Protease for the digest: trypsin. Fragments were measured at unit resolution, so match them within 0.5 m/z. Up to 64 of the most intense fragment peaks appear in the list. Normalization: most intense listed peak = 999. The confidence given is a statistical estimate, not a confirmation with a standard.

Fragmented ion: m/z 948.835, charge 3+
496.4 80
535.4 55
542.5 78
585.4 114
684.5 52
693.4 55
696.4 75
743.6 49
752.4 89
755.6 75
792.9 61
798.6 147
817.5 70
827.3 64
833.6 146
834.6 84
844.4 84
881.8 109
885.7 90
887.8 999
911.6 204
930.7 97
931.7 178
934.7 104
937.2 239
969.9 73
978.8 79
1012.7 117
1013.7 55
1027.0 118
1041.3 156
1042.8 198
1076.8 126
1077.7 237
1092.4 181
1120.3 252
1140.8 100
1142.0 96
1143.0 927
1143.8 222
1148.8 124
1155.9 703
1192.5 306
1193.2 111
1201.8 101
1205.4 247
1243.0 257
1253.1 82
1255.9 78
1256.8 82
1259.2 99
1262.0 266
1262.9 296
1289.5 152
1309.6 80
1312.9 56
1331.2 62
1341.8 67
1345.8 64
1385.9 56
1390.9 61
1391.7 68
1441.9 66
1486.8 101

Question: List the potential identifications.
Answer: IAHNVASASVLDYLELADEHSIVELK(+8)
Estimated confidence: 0.99

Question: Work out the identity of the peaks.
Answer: 496.4 -> y4 | 535.4 -> b5 | 693.4 -> b7 | 743.6 -> y13-H2O 2+ | 752.4 -> y13 2+ | 792.9 -> b15 2+ | 833.6 -> y7 | 834.6 -> y7 iso1 | 887.8 -> y24 3+ | 911.6 -> y25 3+ | 1041.3 -> y18 2+ | 1076.8 -> y19 2+ | 1077.7 -> y9 | 1120.3 -> y20 2+ | 1148.8 -> y10 | 1155.9 -> y21 2+ | 1205.4 -> y22 2+ | 1262.0 -> y11 | 1289.5 -> b24 2+ | 1331.2 -> y24 2+ | 1341.8 -> b13 | 1345.8 -> b25 2+ | 1390.9 -> y12

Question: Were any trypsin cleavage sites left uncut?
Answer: Missed cleavages: none.